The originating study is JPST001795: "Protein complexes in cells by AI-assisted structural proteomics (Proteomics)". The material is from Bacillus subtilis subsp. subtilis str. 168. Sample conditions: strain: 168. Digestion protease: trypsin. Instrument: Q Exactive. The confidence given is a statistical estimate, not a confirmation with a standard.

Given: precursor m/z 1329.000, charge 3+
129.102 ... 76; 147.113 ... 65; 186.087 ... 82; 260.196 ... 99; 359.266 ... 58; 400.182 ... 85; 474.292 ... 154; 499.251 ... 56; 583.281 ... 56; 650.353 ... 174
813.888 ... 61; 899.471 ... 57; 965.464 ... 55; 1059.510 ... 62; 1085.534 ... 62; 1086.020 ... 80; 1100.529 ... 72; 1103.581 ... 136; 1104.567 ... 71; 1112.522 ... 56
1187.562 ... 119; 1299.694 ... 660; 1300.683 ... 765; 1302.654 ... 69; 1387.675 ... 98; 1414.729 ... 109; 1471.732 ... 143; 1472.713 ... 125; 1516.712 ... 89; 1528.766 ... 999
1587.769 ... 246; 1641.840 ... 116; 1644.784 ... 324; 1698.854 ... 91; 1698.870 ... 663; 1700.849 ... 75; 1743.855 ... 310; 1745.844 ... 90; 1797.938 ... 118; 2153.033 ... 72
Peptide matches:
1) SGTLTYEAVHQLSEAGVGQSTAVGIGGDPVN[-17.0265]GTNFIDVLK: 20%
2) SGTLTYEAVHQLSEAGVGQSTAVGIGGDPVNGTN[-17.0265]FIDVLK: 20%
Positional isomers that this scan does not fully resolve.
Precursor neutral mass: 3983.978 Da
Annotated peaks (best match): 129.102 [y1-H2O], 147.113 [y1], 186.087 [internal GQ], 260.196 [y2], 359.266 [y3], 474.292 [y4], 650.353 [y12 2+], 813.888 [b16-H2O 2+], 899.471 [y18 2+], 1059.510 [b10], 1085.534 [b22-H2O 2+], 1086.020 [b22-NH3 2+], 1103.581 [y10], 1187.562 [b11], 1299.694 [y12], 1387.675 [b13], 1414.729 [y13], 1471.732 [y14], 1516.712 [b14], 1528.766 [y15], 1587.769 [b15], 1641.840 [y16], 1644.784 [b16], 1698.870 [y17], 1743.855 [b17], 1797.938 [y18]